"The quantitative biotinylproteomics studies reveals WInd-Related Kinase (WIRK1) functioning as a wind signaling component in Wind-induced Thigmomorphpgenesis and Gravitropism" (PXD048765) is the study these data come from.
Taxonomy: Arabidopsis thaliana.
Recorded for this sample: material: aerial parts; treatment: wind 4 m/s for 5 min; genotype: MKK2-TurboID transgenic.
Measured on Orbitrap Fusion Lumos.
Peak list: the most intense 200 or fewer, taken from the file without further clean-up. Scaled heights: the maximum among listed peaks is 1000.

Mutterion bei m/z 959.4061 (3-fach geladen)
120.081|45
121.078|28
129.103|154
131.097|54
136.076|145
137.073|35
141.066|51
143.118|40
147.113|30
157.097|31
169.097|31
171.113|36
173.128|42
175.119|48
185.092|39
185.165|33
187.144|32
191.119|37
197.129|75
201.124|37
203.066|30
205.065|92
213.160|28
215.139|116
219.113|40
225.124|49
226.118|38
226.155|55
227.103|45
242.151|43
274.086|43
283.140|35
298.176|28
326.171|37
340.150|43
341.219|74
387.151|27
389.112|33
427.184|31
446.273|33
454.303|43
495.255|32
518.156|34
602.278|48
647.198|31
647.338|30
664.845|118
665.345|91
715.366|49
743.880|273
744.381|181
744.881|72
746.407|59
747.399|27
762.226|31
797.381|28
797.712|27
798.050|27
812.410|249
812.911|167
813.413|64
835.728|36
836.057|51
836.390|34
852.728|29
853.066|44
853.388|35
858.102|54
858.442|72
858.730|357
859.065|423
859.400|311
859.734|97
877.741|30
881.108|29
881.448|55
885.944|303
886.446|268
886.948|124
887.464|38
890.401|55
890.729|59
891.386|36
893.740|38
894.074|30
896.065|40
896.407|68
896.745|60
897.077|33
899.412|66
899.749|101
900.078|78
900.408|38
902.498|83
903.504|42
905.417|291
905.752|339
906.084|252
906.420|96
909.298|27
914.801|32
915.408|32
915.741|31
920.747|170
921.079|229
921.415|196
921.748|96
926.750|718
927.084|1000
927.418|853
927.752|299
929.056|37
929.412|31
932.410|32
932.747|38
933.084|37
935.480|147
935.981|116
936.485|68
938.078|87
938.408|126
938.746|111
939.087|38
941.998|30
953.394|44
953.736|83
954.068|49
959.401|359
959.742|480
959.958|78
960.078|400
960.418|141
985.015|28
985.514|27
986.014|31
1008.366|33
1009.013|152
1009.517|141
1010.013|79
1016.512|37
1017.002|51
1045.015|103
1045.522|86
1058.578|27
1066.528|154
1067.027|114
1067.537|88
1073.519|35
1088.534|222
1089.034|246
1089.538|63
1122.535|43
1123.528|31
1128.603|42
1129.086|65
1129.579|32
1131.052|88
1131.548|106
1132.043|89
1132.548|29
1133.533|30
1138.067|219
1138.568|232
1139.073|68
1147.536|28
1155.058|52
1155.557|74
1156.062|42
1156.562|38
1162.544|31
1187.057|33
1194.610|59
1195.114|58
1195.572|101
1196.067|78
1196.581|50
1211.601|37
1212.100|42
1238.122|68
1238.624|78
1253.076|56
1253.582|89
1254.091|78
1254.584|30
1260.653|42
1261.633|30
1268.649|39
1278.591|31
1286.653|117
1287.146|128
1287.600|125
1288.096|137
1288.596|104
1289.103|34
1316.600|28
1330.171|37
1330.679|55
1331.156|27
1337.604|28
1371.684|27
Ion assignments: precursor-H3PO4 3+ isotope (927.084), precursor-H3PO4 3+ 2nd isotope (927.418), precursor-H3PO4 3+ (926.750), precursor 3+ isotope (959.742), precursor 3+ 2nd isotope (960.078), precursor 3+ (959.401), y15 2+ (885.944), precursor-H3PO4 3+ 3rd isotope (927.752), y13 2+ (743.880), y15 2+ isotope (886.446), y14 2+ (812.410), y13 2+ isotope (744.381), y14 2+ isotope (812.911), y18 2+ (1066.528), y17 2+ (1009.013), y16 2+ (935.480), precursor 3+ 3rd isotope (960.418), y17 2+ isotope (1009.517), y22-H3PO4 2+ isotope (1288.096), precursor-CH4SO 3+ isotope (938.408), y22-H3PO4 2+ (1287.600), y15 2+ 2nd isotope (886.948), y11 2+ (664.845), y16 2+ isotope (935.981), y18 2+ isotope (1067.027), precursor-CH4SO 3+ 2nd isotope (938.746), y19 2+ isotope (1131.548), y22-H3PO4 2+ 2nd isotope (1288.596), y20 2+ (1195.572), b2 (205.065), y11 2+ isotope (665.345), y21 2+ isotope (1253.582), y19 2+ 2nd isotope (1132.043), y18 2+ 2nd isotope (1067.537), y19 2+ (1131.052), precursor-CH4SO 3+ (938.078), y17 2+ 2nd isotope (1010.013), y20 2+ isotope (1196.067), y21 2+ 2nd isotope (1254.091), y13 2+ 2nd isotope (744.881), y16 2+ 2nd isotope (936.485), y14 2+ 2nd isotope (813.413), y21 2+ (1253.076), b2-CH4SO (141.066), y21 3+ isotope (836.057), y20 2+ 2nd isotope (1196.581), y12 2+ (715.366), y1 (175.119), imm F (120.081), y19-NH3 2+ (1122.535), b3-H3PO4 (274.086), precursor-CH4SO 3+ 3rd isotope (939.087), y15 2+ 3rd isotope (887.464), y21 3+ (835.728), y22 3+ (891.386), y21 3+ 2nd isotope (836.390), b5-H3PO4 (518.156), y22-H3PO4 2+ 3rd isotope (1289.103), b9-H3PO4 (1008.366), y20-NH3 2+ (1187.057), b4-H3PO4 (389.112), y4 (446.273), y8 2+ (495.255), b6-H3PO4 (647.198), b7-H3PO4 (762.226), y21 2+ 3rd isotope (1254.584), y19 2+ 3rd isotope (1132.548), b8-H3PO4 (909.298)
Best hit: M(+15.99)GS(+79.97)DEEDFVFHGTPIEREEEIASR 0.99
Molecular formula: C118H179N32O48PS
Intensity explained: 51%
Cleavages seen: 15 of 23
From protein: G patch domain-containing protein TGH (TGH, Q8GXN9)
Residues: 1-24
Neutral mass: 2875.196 Da
Order taken from the database: M1-G2, P14-E16, R17-E20, I21-S23